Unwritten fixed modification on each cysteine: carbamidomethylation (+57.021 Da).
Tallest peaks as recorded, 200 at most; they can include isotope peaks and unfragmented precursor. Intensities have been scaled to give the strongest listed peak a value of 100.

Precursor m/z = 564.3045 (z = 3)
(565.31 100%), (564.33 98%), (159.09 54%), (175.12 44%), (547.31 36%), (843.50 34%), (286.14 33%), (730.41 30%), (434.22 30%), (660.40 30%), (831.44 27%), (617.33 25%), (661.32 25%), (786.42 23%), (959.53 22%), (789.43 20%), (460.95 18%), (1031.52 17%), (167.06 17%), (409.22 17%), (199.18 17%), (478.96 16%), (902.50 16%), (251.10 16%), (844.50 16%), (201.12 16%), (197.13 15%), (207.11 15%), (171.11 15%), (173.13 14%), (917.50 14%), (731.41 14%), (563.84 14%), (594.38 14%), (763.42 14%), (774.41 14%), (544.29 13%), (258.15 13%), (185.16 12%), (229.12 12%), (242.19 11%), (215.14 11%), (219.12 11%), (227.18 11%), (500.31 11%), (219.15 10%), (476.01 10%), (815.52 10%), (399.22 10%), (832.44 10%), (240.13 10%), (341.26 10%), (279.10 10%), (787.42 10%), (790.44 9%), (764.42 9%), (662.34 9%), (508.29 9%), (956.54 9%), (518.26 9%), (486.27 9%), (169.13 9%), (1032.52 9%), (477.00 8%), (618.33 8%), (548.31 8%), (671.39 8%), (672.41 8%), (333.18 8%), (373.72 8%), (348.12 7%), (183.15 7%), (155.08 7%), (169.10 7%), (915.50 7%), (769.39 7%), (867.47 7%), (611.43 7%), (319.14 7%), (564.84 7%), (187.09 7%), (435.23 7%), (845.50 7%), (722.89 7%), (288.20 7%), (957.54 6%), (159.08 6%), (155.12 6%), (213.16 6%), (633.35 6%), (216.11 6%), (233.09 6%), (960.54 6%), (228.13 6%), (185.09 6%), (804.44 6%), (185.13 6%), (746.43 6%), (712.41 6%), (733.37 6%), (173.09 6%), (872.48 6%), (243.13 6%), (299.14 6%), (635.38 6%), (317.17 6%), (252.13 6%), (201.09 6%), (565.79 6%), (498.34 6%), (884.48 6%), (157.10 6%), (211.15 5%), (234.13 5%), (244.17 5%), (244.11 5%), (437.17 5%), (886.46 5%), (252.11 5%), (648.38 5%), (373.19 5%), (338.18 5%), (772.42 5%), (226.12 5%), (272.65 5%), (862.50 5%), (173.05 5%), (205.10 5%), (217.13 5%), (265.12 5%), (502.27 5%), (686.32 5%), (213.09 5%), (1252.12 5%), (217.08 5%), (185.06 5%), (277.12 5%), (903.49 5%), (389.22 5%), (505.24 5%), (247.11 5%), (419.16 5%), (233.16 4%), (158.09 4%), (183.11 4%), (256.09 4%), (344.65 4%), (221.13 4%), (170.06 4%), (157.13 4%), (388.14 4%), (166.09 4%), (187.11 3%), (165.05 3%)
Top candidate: FVREELGAELLTGEK - firm, 99%
Precursor mass error: -1.2 ppm | Intensity explained: 18% | Precursor neutral mass: 1689.892 Da | Stretches of unproven order: R3-E5, G13-K15
Explained peaks:
ion	m/z
a2	219.15
y2-H2O	258.15
y3	333.18
y4	434.22
y5	547.31
y5 isotope	548.31
y6	660.40
b5	661.32
y13++	722.89
y14-H2O++	763.42
y14++	772.42
b6	774.41
y7	789.43
y7 isotope	790.44
b7	831.44
b7 isotope	832.44
y9	917.50
b9	1031.52
b9 isotope	1032.52

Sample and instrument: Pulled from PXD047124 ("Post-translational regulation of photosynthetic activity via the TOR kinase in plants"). This one is from Nicotiana benthamiana. Conditions of this sample: material: leaf; treatment: biotin labelling; time: 30 min; extract: streptavidin enrichment of biotinylated proteins. Digestion enzyme: trypsin. Recorded with HCD fragmentation (instrument: Q Exactive).